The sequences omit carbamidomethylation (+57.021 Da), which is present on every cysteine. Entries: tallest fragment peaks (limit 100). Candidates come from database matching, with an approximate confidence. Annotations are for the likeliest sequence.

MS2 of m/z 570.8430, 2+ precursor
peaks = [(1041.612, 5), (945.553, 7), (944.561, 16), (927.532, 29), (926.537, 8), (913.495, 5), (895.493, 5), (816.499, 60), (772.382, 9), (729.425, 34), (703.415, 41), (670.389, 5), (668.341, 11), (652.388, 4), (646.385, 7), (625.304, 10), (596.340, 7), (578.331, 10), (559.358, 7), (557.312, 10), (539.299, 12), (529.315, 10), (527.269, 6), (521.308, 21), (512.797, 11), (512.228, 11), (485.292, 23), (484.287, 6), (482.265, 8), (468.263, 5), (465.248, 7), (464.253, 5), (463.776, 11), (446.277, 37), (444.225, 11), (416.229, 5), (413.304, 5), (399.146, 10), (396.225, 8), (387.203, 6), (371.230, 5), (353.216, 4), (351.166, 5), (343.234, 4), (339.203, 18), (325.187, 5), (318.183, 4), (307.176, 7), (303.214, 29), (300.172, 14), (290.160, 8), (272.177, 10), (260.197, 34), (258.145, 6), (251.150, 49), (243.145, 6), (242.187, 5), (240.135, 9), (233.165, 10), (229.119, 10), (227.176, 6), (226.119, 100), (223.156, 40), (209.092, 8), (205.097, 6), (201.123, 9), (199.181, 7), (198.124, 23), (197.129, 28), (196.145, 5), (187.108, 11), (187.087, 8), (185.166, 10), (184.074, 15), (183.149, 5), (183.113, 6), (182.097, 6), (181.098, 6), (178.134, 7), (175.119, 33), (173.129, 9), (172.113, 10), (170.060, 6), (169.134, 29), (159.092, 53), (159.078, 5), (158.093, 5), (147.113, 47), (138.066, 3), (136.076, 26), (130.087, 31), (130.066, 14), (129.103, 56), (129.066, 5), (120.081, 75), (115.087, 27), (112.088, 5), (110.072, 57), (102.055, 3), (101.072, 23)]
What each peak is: imm. Q (101.072), y1-H2O (129.103), y1-NH3 (130.087), y1 (147.113), imm. W (159.092), a2 (169.134), b2 (197.129), int. LGS-H2O (240.135), y2-H2O (242.187), int. LGS (258.145), y2 (260.197), b3-H2O (307.176), b3 (325.187), int. PQL (339.203), int. LGSI (371.230), int. SIW (387.203), int. PQLG (396.225), int. GSIW (444.225), y3 (446.277), y8-H2O++ (463.776), y9-NH3++ (512.797), y9++ (521.308), y4 (559.358), int. PQLGSI (596.340), y6 (703.415), y7 (816.499), y8-NH3 (927.532), y8 (944.561), y9 (1041.612)
Best candidate: VPQLGSIWLK (very strong, 99%)
Cleavages seen: 8 of 9; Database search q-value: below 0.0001; Source protein: Meiotic recombination protein DMC1 (NCU04571, Q1K665); Protein positions: 188-197; Taxon: Neurospora crassa

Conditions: Species sampled: Neurospora crassa. Experimental condition: strain: FGSC 2489; genotype: wild type; medium: Vogel's salts, pre-grown on 2% sucrose; treatment: D-galacturonic acid + L-rhamnose; dose: 1 mM each; time: 2 minute. The digesting enzyme was trypsin. The mass spectrometer was Q Exactive.